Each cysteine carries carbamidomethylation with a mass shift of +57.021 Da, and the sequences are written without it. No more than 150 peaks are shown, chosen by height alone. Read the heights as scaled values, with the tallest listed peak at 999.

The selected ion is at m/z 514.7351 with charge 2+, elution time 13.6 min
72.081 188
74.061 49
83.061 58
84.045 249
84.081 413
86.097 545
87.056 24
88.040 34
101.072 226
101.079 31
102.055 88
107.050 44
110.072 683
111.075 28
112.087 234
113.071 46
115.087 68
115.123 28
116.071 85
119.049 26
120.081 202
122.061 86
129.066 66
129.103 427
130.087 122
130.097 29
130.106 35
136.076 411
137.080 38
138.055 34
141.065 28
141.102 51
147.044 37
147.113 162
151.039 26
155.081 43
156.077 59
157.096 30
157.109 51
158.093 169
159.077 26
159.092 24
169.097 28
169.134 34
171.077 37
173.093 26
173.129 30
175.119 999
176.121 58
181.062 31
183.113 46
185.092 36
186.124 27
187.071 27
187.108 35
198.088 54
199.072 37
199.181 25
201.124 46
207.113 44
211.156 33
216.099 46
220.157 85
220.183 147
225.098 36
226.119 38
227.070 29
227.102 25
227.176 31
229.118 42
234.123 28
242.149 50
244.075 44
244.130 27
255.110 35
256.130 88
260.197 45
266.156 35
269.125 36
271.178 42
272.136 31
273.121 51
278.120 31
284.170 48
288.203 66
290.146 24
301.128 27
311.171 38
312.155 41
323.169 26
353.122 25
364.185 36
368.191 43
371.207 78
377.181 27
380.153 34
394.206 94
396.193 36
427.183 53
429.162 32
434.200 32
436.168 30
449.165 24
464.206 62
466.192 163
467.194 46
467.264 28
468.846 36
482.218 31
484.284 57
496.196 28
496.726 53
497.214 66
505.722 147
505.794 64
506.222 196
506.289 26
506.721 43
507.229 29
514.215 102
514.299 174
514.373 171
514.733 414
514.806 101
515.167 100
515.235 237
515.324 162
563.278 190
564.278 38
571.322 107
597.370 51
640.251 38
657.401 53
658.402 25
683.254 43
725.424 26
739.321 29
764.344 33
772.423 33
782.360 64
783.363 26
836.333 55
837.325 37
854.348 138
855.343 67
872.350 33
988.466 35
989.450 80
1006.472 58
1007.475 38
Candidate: QSLDVSSDR with a sodium ion in place of a proton (+21.982 Da) (unlocalised)
Assignment confidence: 0.90
Measured neutral mass: 1027.456 Da
Ions assigned:
- y1, 175.119
- y2, 290.146
- y3, 377.181
- y4, 464.206
- y5, 563.278
- b2, 216.099
- b4, 466.192
- b7, 739.321
- b8, 854.348
- y1-H2O, 157.109
- y1-NH3, 158.093
- y2-H2O, 272.136
- y2-NH3, 273.121
- y6-NH3, 683.254
- b2-H2O, 198.088
- b2-NH3, 199.072
- b3-H2O, 311.171
- b3-NH3, 312.155
- b4-NH3, 449.165
- b8-H2O, 836.333
- b8-NH3, 837.325
- a1, 101.072
- p-H2O++, 505.722
- p-NH3++, 506.222
- p++, 514.733
- immonium V, 72.081
- immonium Q-NH3, 84.045
- immonium L/I, 86.097
- immonium D, 88.040
- immonium R-NH3, 112.087
- y1 isotope, 176.121
- b4 isotope, 467.194
- p-NH3++ isotope, 506.721
- p++ isotope, 515.235
- y5 isotope, 564.278

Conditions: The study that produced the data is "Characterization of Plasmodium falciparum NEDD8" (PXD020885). Origin (species): Saccharomyces cerevisiae. Conditions of this sample: strain: BY4741; material: anti-HA immunoprecipitate of cell lysate; genotype: rub1 deletion expressing HA-tagged P. falciparum NEDD8; treatment: anti-HA immunoprecipitation; medium: YPD; extract: in-gel tryptic digest. Enzyme used for proteolysis: trypsin. Spectra from Q Exactive HF, fragmentation method HCD.